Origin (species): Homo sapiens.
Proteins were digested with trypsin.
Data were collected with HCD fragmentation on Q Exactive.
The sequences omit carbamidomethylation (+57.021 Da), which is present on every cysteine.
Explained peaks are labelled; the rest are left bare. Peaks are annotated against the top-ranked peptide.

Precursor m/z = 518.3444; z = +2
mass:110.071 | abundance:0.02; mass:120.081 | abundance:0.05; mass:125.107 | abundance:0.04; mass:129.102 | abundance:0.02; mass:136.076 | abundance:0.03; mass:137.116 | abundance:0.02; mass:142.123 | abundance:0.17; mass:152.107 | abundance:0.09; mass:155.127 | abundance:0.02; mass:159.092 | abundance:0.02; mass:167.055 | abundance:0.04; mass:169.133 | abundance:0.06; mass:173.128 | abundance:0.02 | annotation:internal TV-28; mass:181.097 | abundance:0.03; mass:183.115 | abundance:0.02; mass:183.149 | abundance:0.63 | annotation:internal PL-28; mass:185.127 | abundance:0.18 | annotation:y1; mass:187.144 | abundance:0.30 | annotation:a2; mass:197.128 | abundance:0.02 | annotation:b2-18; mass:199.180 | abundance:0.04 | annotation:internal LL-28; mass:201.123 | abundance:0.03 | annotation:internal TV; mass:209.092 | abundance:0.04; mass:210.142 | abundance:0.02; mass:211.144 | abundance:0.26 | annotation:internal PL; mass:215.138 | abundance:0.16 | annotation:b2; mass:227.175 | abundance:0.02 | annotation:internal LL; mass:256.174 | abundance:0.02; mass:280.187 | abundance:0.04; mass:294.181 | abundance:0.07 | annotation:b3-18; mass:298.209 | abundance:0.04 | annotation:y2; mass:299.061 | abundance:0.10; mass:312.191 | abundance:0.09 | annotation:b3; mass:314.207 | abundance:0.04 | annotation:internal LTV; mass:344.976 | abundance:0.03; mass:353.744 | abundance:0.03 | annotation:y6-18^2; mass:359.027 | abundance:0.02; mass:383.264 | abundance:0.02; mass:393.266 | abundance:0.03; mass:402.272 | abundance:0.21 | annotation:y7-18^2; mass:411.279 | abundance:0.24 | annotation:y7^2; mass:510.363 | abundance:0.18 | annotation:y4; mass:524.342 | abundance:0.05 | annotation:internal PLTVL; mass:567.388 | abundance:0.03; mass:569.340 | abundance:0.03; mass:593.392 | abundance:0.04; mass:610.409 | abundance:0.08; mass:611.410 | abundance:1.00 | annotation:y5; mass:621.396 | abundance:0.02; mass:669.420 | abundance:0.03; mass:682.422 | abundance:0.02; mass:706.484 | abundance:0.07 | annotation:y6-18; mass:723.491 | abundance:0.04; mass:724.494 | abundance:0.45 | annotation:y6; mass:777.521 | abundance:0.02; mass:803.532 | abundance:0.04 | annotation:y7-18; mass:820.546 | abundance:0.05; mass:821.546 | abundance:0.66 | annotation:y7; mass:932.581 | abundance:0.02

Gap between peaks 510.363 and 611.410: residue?
The gap amounts to 101.047; the matching residue is threonine (T) at residue mass 101.048.

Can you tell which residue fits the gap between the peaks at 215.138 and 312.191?
The gap amounts to 97.053; the matching residue is proline (P) at residue mass 97.053.

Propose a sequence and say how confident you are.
{"LTPLTVLLR(+10.01)": "99%"}

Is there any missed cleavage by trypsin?
No missed sites.

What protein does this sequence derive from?
Bromodomain-containing protein 1 (BRD1, O95696), residues 564 to 572.

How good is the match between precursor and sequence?
Expected m/z 518.3436; deviation +1.5 ppm.

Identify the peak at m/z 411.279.
m/z 411.279 = y7^2; the last 7 residues (PLTVLLR), charge 2+.